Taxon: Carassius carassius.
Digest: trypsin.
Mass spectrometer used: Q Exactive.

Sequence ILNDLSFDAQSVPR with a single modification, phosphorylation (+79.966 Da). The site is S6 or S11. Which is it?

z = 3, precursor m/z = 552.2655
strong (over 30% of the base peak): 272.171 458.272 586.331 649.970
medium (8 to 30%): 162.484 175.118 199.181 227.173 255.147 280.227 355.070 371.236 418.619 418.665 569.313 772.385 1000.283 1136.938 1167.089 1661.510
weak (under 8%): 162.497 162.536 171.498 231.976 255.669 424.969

S6 bears the modification, and the peptide is ILNDLS(+79.97)FDAQSVPR. On the basis of y4 at 458.272, y5 at 586.331 and y7 at 772.385, the site that fits is S6, not S11.

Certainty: high
Peak labels: y1 = 175.118, a2 = 199.181, b2 = 227.173, y2-17 = 255.147, y2 = 272.171, y3 = 371.236, y4 = 458.272, y5-17 = 569.313, y5 = 586.331, y7 = 772.385